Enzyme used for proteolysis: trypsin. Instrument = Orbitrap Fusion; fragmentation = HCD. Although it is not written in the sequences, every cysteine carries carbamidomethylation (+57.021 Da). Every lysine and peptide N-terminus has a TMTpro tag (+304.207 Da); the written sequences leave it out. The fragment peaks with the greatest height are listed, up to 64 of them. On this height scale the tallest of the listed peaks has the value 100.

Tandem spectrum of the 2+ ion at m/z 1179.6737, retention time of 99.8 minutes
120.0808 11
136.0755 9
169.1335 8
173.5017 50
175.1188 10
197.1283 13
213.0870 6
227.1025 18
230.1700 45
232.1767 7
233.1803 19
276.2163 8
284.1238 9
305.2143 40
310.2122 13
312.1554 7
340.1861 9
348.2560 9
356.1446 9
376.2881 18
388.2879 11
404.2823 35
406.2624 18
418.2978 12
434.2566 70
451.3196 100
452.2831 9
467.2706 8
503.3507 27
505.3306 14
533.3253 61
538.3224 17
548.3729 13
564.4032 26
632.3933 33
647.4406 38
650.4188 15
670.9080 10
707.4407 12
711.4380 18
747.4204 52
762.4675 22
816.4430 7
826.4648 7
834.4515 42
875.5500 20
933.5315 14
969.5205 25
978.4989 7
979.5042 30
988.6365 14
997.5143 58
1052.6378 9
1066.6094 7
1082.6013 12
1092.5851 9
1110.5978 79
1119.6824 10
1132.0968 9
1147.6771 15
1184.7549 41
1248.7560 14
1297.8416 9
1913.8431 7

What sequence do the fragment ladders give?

The 2+ precursor at m/z 1179.6737 corresponds to a neutral mass of 2357.333 Da.

y series, reading in from the C-terminus, initial value water plus a proton (19.018):
y1 451.3196: +432.3018 = K(+304.21)
y2 564.4032: +113.0836 = L/I
y3 711.4380: +147.0348 = M(+15.99)
y4 826.4648: +115.0268 = D
y6 1052.6378: +226.1730 = tentatively L/I + L/I
y8 1248.7560: +196.1182 = a gap, perhaps P + V
Interval from the last y ion to the full peptide (MH+): 1109.58 = an unassigned stretch

b fragments, read from the N-terminus, starting with one proton (1.007):
b1 434.2566: +433.2493 = E with the terminal +304.21
b2 533.3253: +99.0687 = V
b3 632.3933: +99.0680 = V
b4 747.4204: +115.0271 = D
b5 834.4515: +87.0311 = S
b6 997.5143: +163.0628 = Y
b7 1110.5978: +113.0835 = L/I

Sequence with mass gaps: EVVDSYL[gap 196.1182][gap 226.1730]DM(ox)LK. Read L as L or I.

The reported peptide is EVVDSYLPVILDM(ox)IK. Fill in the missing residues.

- PV: calculated 196.121, observed 196.1182
- IL: calculated 226.168, observed 226.1730
Its calculated mass is 2357.341 Da, and the precursor gives 2357.333.

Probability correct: 99%
What each peak is:
mz,ion
451.3196,y1
564.4032,y2
711.4380,y3
826.4648,y4
1052.6378,y6
1248.7560,y8
434.2566,b1
533.3253,b2
632.3933,b3
747.4204,b4
834.4515,b5
997.5143,b6
1110.5978,b7
647.4406,y3-CH4SO
762.4675,y4-CH4SO
875.5500,y5-CH4SO
988.6365,y6-CH4SO
1184.7549,y8-CH4SO
1297.8416,y9-CH4SO
816.4430,b5-H2O
979.5042,b6-H2O
1092.5851,b7-H2O
406.2624,a1
505.3306,a2
969.5205,a6
1082.6013,a7
1147.6771,prec-CH4SO++
169.1335,internal PV-CO
197.1283,internal PV
310.2122,internal LPV
538.3224,internal PVILD
136.0755,imm. Y
305.2143,cleaved tag